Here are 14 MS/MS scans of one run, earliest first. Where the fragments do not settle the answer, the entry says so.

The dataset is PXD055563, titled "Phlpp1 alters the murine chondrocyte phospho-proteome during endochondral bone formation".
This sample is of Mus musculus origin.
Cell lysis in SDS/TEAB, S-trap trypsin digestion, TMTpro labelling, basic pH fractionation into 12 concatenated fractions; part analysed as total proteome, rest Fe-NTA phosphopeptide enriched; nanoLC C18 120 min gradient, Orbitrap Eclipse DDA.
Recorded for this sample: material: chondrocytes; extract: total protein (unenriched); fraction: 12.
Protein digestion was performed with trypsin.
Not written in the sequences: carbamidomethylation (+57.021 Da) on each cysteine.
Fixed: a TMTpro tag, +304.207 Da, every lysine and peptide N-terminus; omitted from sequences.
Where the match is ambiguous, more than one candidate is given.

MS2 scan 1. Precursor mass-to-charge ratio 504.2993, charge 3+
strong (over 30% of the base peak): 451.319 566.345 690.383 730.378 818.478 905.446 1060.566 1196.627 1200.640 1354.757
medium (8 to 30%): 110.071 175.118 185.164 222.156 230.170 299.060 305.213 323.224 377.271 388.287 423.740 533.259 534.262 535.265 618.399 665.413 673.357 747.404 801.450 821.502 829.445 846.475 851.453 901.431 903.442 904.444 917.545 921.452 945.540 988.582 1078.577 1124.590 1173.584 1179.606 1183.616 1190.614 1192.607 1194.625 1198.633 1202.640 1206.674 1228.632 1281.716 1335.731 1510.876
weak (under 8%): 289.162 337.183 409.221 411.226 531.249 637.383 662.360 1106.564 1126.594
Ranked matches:
1. RNN(+0.98)GVVDK (confidence 90%)
2. RN(+0.98)NGVVDK (confidence 5%)
Localization is not certain.
Chemical formula: C52[13C]14H113N15[15N]4O20 | Explained intensity: 40% | Bonds covered: 5 of 7
Peak assignments (first sequence): 690.38 (b3); 1060.57 (b7); 451.32 (y1); 566.35 (y2); 818.48 (a5); 730.38 (b4-NH3); 305.21 (tag ion); 1510.88 (prec); 917.55 (a6); 747.40 (b4); 945.54 (b6); 665.41 (y3); 821.50 (y5); 829.45 (b5-NH3); 846.48 (b5); 673.36 (b3-NH3); 423.74 (b5²⁺); 337.18 (b3-NH3²⁺)

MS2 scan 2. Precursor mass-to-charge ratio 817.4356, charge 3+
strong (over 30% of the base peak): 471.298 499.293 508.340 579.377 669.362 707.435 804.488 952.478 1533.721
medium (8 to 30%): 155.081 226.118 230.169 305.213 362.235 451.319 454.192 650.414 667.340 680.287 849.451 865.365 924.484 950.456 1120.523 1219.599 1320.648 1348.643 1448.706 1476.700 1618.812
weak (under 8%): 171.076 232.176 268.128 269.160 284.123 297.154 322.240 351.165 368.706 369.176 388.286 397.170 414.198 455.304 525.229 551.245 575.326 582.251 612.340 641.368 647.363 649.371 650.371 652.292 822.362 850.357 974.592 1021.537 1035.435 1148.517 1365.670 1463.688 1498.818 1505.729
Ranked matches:
1. GHP(+15.99)GP(+15.99)P(+15.99)GPP(+15.99)GEQGLPGAAGK (confidence 70%)
2. none of these (confidence 30%)
Peak assignments: 804.49 (y6); 499.29 (b2); 1533.72 (b13); 508.34 (y2); 952.48 (b7); 471.30 (a2); 669.36 (b4); 707.44 (y5); 579.38 (y3); 362.24 (b1); 1348.64 (b11); 1476.70 (b12); 650.41 (y4); 226.12 (internal-PGA); 451.32 (y1); 924.48 (a7); 1219.60 (b10); 1320.65 (a11); 155.08 (internal-GP); 305.21 (tag ion); 454.19 (internal-P(+15.99)GP(+15.99)P(+15.99)G); 1448.71 (a12); 397.17 (internal-P(+15.99)GP(+15.99)P(+15.99)); 612.34 (b3); 171.08 (internal-P(+15.99)G); 284.12 (internal-P(+15.99)GP(+15.99)); 582.25 (internal-PP(+15.99)GEQG); 551.25 (internal-P(+15.99)GP(+15.99)P(+15.99)GP); 1505.73 (a13); 297.15 (internal-PGAA); 525.23 (internal-PP(+15.99)GEQ); 268.13 (internal-P(+15.99)GP); 974.59 (y8); 1498.82 (y13); 641.37 (a4)

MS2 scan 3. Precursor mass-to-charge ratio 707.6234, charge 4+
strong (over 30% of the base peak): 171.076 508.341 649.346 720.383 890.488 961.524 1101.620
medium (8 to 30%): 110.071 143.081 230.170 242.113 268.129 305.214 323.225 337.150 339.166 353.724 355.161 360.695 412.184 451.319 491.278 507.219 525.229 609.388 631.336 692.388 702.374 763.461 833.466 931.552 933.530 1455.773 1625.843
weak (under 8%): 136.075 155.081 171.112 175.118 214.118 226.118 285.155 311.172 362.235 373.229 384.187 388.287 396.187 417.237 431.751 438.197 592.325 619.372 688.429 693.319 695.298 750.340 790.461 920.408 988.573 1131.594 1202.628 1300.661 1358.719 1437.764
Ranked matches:
1. GETGALGAP(+15.99)GAP(+15.99)GPP(+15.99)GSP(+15.99)GPAGPTGK (confidence 70%)
2. none of these (confidence 30%)
Peak assignments: 720.38 (b5); 890.49 (b7); 961.52 (b8); 508.34 (y2); 171.08 (internal-P(+15.99)G); 649.35 (b4); 1101.62 (y9); 451.32 (y1); 1455.77 (y13); 763.46 (y5); 609.39 (y3); 833.47 (b6); 242.11 (internal-GAP(+15.99)); 692.39 (a5); 525.23 (internal-P(+15.99)GPP(+15.99)GS); 305.21 (tag ion); 931.55 (y7); 631.34 (b4-H2O); 268.13 (internal-P(+15.99)GP); 355.16 (internal-P(+15.99)GAP(+15.99)); 412.18 (internal-P(+15.99)GAP(+15.99)G); 933.53 (a8); 702.37 (b5-H2O); 143.08 (internal-P(+15.99)G-CO); 353.72 (y4²⁺); 1625.84 (y15); 339.17 (internal-AP(+15.99)GP); 491.28 (b2); 592.33 (b3); 1437.76 (y13-H2O); 155.08 (internal-GP); 396.19 (internal-P(+15.99)GPAG); 171.11 (internal-LG); 226.12 (internal-GPA); 1202.63 (b11); 438.20 (internal-P(+15.99)GPP(+15.99)G); 362.24 (b1); 1131.59 (b10); 1358.72 (y12); 988.57 (y8); 373.23 (y5-H2O²⁺); 688.43 (y4-H2O)

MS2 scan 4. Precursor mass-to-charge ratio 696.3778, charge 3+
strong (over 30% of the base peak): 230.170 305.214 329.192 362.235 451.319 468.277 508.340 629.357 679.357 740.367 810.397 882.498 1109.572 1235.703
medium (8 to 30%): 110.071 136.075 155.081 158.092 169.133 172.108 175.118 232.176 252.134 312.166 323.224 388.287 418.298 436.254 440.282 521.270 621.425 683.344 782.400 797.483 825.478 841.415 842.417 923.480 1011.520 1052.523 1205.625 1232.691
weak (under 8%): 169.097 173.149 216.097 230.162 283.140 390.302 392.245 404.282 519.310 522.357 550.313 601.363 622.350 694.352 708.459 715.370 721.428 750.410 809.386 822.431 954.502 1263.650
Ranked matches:
1. GPP(+15.99)GPVGPPGLTGPAGEPGR (confidence 70%)
2. none of these (confidence 30%)
Peak assignments: 629.36 (b4); 305.21 (tag ion); 882.50 (b7); 362.24 (b1); 740.37 (y8); 329.19 (y3); 175.12 (y1); 797.48 (a6); 683.34 (y7); 825.48 (b6); 1011.52 (y11); 841.42 (y9); 1205.63 (y13); 312.17 (y3-NH3); 521.27 (internal-PP(+15.99)GPVG); 252.13 (internal-GPP); 158.09 (y1-NH3); 954.50 (y10); 601.36 (a4); 283.14 (internal-GPAG)

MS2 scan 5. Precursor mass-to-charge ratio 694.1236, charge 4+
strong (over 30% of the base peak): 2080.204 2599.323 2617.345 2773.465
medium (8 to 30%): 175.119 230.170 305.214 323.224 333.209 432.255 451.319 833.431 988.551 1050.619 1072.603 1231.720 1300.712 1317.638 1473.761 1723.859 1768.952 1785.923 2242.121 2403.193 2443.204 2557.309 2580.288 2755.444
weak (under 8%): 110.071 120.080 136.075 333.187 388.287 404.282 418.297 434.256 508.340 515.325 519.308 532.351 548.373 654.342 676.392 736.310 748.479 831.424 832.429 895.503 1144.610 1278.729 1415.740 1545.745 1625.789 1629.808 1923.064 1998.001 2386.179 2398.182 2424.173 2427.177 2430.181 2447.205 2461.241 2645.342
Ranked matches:
1. ARPFPDGLAEDIDKGEVSAR, carrying a sodium ion in place of a proton (+21.982 Da) at an undetermined site (confidence 90%)
Peak assignments: 2773.47 (prec); 1785.92 (y14); 988.55 (b6); 1300.71 (y9); 175.12 (y1); 305.21 (tag ion); 1473.76 (b11); 2242.12 (y18); 1723.86 (b13); 432.26 (y4); 1050.62 (y7); 515.33 (b2-NH3); 532.35 (b2); 1998.00 (y16); 120.08 (immonium F); 333.19 (y3); 1415.74 (y10)

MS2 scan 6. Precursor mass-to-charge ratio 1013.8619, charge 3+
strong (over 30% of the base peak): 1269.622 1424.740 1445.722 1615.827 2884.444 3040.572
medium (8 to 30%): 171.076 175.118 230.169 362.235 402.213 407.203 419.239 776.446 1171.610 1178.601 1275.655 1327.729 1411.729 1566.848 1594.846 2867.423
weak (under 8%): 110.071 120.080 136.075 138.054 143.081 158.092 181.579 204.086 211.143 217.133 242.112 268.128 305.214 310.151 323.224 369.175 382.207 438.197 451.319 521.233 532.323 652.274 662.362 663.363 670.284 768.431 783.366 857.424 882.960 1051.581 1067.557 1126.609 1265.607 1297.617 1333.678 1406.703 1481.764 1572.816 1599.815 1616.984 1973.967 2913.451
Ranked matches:
1. GPP(+15.99)GRP(+15.99)GLP(+15.99)GADGLP(+15.99)GPPGTM(+15.99)LMLPFR (confidence 35%)
2. none of these (confidence 65%)
Peak assignments: 1615.83 (y15); 1424.74 (b12); 1445.72 (y13); 1178.60 (y10); 1275.66 (y11); 1566.85 (a14); 1594.85 (b14); 419.24 (y3); 175.12 (y1); 402.21 (y3-NH3); 171.08 (internal-P(+15.99)G); 362.24 (b1); 776.45 (y6); 532.32 (y4); 305.21 (tag ion); 882.96 (b16²⁺); 1481.76 (b13); 663.36 (y5); 768.43 (b5-NH3); 268.13 (internal-PP(+15.99)G); 120.08 (immonium F); 242.11 (internal-P(+15.99)GA); 158.09 (y1-NH3); 857.42 (y16-NH3²⁺); 211.14 (internal-LP); 143.08 (internal-P(+15.99)G-CO); 1051.58 (b8-NH3)

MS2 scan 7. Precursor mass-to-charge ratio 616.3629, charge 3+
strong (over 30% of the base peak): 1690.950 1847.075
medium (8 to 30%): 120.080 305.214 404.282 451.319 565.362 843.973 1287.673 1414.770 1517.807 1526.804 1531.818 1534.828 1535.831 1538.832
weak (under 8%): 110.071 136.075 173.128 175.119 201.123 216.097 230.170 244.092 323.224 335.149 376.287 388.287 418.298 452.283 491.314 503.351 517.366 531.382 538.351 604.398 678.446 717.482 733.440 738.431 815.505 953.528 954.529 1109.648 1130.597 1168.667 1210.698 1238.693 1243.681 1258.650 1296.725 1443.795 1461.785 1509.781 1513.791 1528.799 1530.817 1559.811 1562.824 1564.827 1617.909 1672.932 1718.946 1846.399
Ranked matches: no peptide assigned

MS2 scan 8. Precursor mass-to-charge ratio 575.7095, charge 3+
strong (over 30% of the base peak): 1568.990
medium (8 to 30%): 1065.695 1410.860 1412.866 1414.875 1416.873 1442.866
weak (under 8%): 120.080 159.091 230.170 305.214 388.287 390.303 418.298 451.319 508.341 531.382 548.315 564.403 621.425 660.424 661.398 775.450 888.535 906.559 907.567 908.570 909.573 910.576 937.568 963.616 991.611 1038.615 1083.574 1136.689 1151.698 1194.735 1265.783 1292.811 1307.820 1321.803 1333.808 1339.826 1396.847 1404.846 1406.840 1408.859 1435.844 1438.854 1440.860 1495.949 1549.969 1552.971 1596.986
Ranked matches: none found

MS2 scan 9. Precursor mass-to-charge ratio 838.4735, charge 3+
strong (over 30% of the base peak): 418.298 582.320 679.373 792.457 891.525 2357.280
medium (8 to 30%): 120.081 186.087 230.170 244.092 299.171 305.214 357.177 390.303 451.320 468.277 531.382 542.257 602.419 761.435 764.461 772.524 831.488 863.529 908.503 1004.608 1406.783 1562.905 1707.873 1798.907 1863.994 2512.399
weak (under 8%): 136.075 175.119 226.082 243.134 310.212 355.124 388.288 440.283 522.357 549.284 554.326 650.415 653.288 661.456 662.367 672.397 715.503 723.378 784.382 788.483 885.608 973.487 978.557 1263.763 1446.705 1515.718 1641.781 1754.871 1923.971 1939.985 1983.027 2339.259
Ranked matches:
1. ILAIGLINEALDEGDAQK, carrying a sodium ion in place of a proton (+21.982 Da) at an undetermined site (confidence 90%)
Peak assignments: 418.30 (b1); 305.21 (tag ion); 451.32 (y1); 602.42 (b3); 531.38 (b2); 390.30 (a1); 772.52 (b5); 1798.91 (y14); 1863.99 (b15); 973.49 (y6); 650.42 (y3); 715.50 (b4); 1515.72 (y11); 885.61 (b6); 1983.03 (y16)

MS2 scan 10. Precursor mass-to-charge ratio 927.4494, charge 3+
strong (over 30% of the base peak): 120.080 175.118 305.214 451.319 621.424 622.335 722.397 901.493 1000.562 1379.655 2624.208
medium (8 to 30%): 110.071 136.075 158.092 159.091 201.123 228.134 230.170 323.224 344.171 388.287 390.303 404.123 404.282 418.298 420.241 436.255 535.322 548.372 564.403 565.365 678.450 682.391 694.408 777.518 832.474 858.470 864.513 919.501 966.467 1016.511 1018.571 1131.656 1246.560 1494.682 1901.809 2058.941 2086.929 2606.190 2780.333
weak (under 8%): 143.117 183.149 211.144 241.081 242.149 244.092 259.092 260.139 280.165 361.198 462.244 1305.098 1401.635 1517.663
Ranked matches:
1. IFELGLGDDDGNLEEDFITWR with a sodium ion in place of a proton (+21.982 Da); the site is not settled (confidence 90%)
Peak assignments: 722.40 (y5); 120.08 (immonium F); 175.12 (y1); 305.21 (tag ion); 1379.66 (y11); 418.30 (b1); 159.09 (immonium W); 2086.93 (y18); 2058.94 (b16); 565.37 (b2); 390.30 (a1); 1494.68 (y12); 2780.33 (prec); 694.41 (b3); 966.47 (y7); 344.17 (y2-NH3); 158.09 (y1-NH3); 228.13 (internal-GLG); 864.51 (b5); 361.20 (y2); 462.24 (y3)

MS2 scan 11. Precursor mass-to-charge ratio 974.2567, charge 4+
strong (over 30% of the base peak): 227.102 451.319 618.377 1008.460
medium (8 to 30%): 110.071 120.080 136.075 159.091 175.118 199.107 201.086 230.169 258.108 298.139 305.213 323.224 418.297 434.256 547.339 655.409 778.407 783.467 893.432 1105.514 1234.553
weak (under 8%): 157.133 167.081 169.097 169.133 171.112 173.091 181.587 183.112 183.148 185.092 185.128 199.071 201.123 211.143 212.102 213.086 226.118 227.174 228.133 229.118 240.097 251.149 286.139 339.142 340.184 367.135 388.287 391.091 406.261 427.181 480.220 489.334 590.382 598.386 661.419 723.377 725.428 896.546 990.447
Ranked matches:
1. ELACDDPEAEQVALLAVDYLNNHLLQGFK (confidence 90%)
Chemical formula: C161[13C]14H275N39[15N]4O54S | Explained intensity: 74% | Bonds covered: 13 of 28
Peak assignments: 1008.46 (b6); 451.32 (y1); 227.10 (internal-PE); 618.38 (b3); 547.34 (b2); 120.08 (immonium F); 893.43 (b5); 434.26 (b1); 136.08 (immonium Y); 305.21 (tag ion); 1234.55 (b8); 110.07 (immonium H); 298.14 (internal-PEA); 655.41 (y3); 783.47 (y4); 258.11 (internal-EQ); 1105.51 (b7); 778.41 (b4); 199.11 (internal-PE-CO); 201.09 (internal-EA); 896.55 (y5); 240.10 (internal-EQ-H2O); 251.15 (internal-HL); 990.45 (b6-H2O); 286.14 (internal-AVD); 391.09 (internal-CDD); 213.09 (internal-DP); 406.26 (a1); 228.13 (internal-QV); 590.38 (a3); 427.18 (internal-PEAE); 157.13 (internal-LA-CO); 185.13 (internal-LA); 173.09 (internal-EA-CO); 185.09 (internal-DP-CO); 171.11 (internal-VA); 227.17 (internal-LL); 598.39 (y2)

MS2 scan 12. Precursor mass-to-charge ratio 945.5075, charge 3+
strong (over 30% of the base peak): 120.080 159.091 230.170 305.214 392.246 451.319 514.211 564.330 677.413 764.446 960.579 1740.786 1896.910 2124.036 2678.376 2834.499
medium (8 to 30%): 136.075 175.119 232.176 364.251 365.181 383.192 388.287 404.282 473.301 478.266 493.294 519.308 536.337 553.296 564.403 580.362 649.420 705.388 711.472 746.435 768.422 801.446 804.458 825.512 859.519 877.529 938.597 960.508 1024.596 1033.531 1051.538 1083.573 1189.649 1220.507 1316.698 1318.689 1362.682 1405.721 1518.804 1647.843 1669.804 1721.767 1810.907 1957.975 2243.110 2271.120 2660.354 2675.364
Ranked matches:
1. STAISLFYELSENDLNFIK with a sodium ion in place of a proton (+21.982 Da) (unlocalised) (confidence 90%)
Peak assignments: 451.32 (y1); 564.33 (b3); 1896.91 (b14); 764.45 (b5); 2124.04 (b16); 677.41 (b4); 305.21 (tag ion); 2834.50 (prec); 392.25 (b1); 120.08 (immonium F); 1518.80 (y10); 493.29 (b2); 1405.72 (y9); 746.44 (b5-H2O); 1810.91 (y12); 136.08 (immonium Y); 564.40 (y2); 1024.60 (b7); 1189.65 (y7); 536.34 (a3); 1957.98 (y13); 877.53 (b6); 859.52 (b6-H2O); 1647.84 (y11); 1318.69 (y8); 649.42 (a4); 938.60 (y5); 711.47 (y3); 364.25 (a1); 2271.12 (b17); 825.51 (y4); 1316.70 (b9); 2243.11 (a17)

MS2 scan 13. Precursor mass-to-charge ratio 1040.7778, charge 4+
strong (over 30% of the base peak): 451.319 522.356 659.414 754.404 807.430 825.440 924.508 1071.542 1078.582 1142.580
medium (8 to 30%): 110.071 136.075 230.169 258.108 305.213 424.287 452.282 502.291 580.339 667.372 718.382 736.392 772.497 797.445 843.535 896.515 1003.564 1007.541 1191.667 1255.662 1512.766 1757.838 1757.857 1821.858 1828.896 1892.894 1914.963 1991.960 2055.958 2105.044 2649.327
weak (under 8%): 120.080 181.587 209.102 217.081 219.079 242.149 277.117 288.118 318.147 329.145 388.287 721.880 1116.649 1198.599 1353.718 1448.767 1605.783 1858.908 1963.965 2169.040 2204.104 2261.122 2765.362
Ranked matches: no reliable match

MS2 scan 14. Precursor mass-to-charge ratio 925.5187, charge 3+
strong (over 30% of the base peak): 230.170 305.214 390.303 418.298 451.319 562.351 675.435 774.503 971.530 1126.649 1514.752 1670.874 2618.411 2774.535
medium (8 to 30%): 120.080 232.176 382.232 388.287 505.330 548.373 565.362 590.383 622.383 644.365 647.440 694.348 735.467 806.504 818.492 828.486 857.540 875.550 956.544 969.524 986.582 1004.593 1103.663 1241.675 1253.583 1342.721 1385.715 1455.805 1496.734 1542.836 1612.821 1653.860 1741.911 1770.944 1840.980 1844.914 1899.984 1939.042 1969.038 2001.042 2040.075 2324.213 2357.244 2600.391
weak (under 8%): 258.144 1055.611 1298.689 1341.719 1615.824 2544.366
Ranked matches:
1. ISGLVTEVESLTDAVQALGNK, carrying a sodium ion in place of a proton (+21.982 Da) at an undetermined site (confidence 90%)
Peak assignments: 1670.87 (b13); 418.30 (b1); 675.44 (b4); 305.21 (tag ion); 2774.54 (prec); 390.30 (a1); 774.50 (b5); 451.32 (y1); 562.35 (b3); 1969.04 (b16); 622.38 (y3); 1342.72 (y10); 1542.84 (y12); 1741.91 (b14); 505.33 (b2); 647.44 (a4); 1004.59 (b7); 1103.66 (b8); 1770.94 (y14); 875.55 (b6); 735.47 (y4); 857.54 (b6-H2O); 1241.68 (y9); 2357.24 (y20); 806.50 (y5); 2001.04 (y16); 1840.98 (b15); 1455.81 (y11); 2040.08 (b17); 565.36 (y2); 986.58 (b7-H2O); 2324.21 (b20); 1653.86 (y13-H2O); 1899.98 (y15); 258.14 (internal-SGL)